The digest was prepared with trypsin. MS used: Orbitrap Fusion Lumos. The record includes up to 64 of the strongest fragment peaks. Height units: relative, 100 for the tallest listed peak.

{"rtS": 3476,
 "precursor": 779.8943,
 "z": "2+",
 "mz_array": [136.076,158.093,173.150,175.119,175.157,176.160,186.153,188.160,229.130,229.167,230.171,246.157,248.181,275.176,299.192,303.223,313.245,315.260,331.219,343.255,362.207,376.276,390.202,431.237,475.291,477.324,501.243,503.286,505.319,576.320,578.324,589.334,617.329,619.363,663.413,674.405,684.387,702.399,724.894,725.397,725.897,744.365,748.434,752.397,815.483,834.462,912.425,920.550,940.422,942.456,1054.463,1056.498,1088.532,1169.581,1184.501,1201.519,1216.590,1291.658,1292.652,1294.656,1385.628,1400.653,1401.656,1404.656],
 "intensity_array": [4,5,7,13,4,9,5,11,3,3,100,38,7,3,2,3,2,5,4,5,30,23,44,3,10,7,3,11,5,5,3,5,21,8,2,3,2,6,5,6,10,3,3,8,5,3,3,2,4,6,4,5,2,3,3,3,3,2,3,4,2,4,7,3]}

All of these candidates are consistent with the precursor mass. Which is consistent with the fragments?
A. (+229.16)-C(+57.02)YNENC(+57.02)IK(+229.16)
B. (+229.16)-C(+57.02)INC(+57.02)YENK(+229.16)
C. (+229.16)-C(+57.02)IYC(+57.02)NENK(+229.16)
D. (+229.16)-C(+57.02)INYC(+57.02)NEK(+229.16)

D, that is, (+229.16)-C(+57.02)INYC(+57.02)NEK(+229.16). How many b and y ions does each candidate match? 3 for A, 9 for B, 7 for C and 11 for D.

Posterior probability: 98%
Ions assigned: 136.076 [imm. Y], 230.171 [cleaved tag], 362.207 [a1], 376.276 [y1], 390.202 [b1], 475.291 [a2], 503.286 [b2], 505.319 [y2], 589.334 [a3], 617.329 [b3], 619.363 [y3], 912.425 [a5], 940.422 [b5], 942.456 [y5], 1054.463 [b6], 1056.498 [y6], 1169.581 [y7]